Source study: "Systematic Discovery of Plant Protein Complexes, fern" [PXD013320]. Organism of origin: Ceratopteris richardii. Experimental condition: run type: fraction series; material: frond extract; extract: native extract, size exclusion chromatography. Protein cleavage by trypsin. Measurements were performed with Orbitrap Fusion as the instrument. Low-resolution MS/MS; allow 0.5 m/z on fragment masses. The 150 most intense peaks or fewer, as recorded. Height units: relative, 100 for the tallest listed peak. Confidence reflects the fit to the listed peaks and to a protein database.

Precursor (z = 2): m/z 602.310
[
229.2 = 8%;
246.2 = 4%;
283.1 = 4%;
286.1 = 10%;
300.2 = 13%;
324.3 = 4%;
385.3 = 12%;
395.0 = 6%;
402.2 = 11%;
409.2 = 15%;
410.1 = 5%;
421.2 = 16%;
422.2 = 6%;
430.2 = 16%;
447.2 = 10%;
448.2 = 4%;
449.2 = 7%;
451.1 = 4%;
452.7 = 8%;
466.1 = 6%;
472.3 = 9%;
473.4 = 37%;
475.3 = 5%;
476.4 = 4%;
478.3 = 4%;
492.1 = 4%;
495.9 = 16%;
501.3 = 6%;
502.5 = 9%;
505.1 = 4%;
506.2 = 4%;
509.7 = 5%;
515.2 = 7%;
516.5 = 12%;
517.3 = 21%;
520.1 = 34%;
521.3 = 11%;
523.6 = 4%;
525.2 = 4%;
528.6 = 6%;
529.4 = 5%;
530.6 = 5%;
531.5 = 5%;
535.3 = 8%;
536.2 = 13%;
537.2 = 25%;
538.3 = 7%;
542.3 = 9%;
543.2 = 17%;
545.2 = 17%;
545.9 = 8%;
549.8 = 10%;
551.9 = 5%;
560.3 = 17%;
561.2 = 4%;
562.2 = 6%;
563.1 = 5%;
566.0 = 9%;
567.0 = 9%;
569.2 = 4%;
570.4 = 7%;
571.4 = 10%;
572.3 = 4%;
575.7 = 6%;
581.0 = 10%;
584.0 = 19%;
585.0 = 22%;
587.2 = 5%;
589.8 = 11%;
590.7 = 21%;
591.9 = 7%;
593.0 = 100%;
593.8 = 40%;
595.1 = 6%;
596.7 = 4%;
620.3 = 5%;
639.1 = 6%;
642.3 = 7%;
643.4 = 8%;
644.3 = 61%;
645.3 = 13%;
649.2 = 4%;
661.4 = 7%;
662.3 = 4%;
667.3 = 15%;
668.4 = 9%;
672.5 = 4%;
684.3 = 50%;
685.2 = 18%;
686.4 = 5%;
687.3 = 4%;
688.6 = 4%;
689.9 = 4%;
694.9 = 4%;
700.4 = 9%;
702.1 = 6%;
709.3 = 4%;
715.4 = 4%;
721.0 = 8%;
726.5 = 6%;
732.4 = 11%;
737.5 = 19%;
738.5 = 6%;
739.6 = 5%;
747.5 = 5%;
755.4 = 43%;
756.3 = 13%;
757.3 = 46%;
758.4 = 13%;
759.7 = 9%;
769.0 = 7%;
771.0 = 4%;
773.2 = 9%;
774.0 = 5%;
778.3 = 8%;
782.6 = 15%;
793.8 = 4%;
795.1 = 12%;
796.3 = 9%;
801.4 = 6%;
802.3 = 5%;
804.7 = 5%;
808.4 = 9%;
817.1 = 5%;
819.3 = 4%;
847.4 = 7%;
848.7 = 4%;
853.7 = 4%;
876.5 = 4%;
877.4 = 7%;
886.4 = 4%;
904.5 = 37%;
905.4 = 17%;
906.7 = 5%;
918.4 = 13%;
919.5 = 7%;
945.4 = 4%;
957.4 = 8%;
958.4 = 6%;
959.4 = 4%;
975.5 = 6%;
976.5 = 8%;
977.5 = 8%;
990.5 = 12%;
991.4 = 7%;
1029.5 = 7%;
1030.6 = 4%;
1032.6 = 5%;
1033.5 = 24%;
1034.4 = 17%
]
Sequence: NGGAFLN(+0.98)GSPIR (confidence 0.95)
Calculated monoisotopic mass: 1202.6044 Da; Protein: Inositol-1-monophosphatase (KP509_30G067000, A0A8T2R542); Measured neutral mass: 1202.605 Da; Order not fixed by the main ion series: N1-G2, N7-G8, P10-I11
Annotation:
229.2: b3
283.1: b4-NH3
300.2: b4
385.3: y3
430.2: b5-NH3
447.2: b5
448.2: b5 13C
472.3: y4
542.3: b6-H2O
543.2: b6-NH3
560.3: b6
561.2: b6 13C
593.0: precursor-H2O++
644.3: y6
645.3: y6 13C
732.4: b8
757.3: y7
758.4: y7 13C
801.4: b9-H2O
819.3: b9
886.4: y8-H2O
904.5: y8
905.4: y8 13C
975.5: y9
1029.5: b11
1030.6: b11 13C
1032.6: y10